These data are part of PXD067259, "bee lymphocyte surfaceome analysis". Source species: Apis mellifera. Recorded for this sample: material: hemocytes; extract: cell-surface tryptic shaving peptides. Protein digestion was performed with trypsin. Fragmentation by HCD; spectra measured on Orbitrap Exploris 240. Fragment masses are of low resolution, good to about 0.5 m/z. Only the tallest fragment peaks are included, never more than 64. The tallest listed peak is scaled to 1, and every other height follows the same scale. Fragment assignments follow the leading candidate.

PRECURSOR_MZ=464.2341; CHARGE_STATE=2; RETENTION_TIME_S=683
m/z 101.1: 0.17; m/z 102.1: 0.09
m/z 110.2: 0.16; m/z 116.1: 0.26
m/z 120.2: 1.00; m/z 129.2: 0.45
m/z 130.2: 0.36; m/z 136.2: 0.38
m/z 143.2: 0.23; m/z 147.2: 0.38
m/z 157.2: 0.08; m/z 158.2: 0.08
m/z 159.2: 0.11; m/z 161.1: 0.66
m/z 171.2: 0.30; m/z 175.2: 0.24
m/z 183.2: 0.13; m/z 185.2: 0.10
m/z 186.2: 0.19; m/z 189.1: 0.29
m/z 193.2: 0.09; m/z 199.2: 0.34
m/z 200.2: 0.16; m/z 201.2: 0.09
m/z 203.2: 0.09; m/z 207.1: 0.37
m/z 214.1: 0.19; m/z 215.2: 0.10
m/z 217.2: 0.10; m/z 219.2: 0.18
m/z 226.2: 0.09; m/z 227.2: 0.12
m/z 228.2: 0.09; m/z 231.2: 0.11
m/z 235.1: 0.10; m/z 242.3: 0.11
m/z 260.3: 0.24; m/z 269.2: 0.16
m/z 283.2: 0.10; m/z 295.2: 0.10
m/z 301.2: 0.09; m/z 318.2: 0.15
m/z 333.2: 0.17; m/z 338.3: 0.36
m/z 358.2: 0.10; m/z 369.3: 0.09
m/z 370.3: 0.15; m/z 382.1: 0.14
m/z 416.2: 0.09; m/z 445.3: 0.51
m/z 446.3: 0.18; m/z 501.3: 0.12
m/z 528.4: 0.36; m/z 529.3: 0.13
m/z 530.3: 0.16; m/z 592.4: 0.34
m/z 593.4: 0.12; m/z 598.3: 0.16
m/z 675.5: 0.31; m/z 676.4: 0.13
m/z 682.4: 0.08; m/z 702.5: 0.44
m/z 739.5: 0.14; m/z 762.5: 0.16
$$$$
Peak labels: 120.2 (imm F); 129.2 (y1-H2O); 147.2 (y1); 161.1 (a2); 171.2 (b2-H2O); 189.1 (b2); 242.3 (y2-H2O); 260.3 (y2); 318.2 (b3-H2O); 370.3 (y3-H2O or y6^2+); 445.3 (y4); 446.3 (y4 iso1); 592.4 (y5); 593.4 (y5 iso1); 739.5 (y6)
Shortlist: {"TSFM(+15.99)GQLK": "99%"}
Modified residues: oxidation on M4
Molecular formula: C40H66N10O13S
Matched intensity: 38%
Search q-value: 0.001
Protein's organism: Apis mellifera
Precursor neutral mass: 926.454 Da
Residues whose order the peaks leave open: T1-S2, G5-Q6